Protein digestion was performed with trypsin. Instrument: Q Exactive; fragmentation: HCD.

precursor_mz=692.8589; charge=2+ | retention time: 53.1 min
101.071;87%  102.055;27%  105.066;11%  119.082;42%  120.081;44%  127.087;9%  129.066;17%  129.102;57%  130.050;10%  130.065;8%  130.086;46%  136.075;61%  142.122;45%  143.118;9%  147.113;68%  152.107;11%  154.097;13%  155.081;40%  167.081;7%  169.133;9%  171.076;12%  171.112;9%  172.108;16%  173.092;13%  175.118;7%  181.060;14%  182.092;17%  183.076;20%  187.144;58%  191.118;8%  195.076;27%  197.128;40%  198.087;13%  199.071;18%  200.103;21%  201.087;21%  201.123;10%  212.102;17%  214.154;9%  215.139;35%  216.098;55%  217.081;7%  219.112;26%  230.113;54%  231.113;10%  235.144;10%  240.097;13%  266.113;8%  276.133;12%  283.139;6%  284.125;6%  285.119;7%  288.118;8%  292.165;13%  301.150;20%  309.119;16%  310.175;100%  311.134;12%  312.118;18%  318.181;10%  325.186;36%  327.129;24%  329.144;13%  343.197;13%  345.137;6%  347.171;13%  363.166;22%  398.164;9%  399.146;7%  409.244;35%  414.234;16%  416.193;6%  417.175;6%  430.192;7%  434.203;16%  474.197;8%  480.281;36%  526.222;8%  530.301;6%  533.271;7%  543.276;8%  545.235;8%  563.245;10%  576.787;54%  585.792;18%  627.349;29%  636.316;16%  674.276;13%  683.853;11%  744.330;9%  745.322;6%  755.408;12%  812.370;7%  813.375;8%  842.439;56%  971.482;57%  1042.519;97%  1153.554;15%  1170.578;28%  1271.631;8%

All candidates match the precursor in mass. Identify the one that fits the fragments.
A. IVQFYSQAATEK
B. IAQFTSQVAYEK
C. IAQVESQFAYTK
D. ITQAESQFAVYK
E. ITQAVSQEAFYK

The answer is D, ITQAESQFAVYK. Matched b and y ions: 3 for A, 3 for B, 3 for C, 17 for D and 11 for E.

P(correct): 99%
Annotation:
147.113 → y1+
310.175 → y2+
409.244 → y3+
480.281 → y4+
627.349 → y5+
755.408 → y6+
842.439 → y7+
971.482 → y8+
1042.519 → y9+
1170.578 → y10+
585.792 → y10++
1271.631 → y11+
636.316 → y11++
215.139 → b2+
343.197 → b3+
414.234 → b4+
543.276 → b5+
129.102 → y1-H2O+
130.086 → y1-NH3+
292.165 → y2-H2O+
1153.554 → y10-NH3+
576.787 → y10-H2O++
197.128 → b2-H2O+
325.186 → b3-H2O+
187.144 → a2+
683.853 → prec-H2O++
143.118 → int AV-CO
171.112 → int AV
172.108 → int QA-CO
173.092 → int AE-CO
183.076 → int AE-H2O
191.118 → int FA-CO
198.087 → int SQ-H2O
199.071 → int ES-H2O
200.103 → int QA
201.087 → int AE
212.102 → int TQ-H2O
216.098 → int SQ
217.081 → int ES
219.112 → int FA
230.113 → int TQ
276.133 → int QF
283.139 → int TQA-H2O
288.118 → int AES
301.150 → int TQA
311.134 → int QAE-H2O
318.181 → int FAV
327.129 → int ESQ-H2O
329.144 → int QAE
345.137 → int ESQ
347.171 → int QFA
363.166 → int SQF
430.192 → int TQAE
434.203 → int SQFA
101.071 → imm. Q
102.055 → imm. E
120.081 → imm. F
136.075 → imm. Y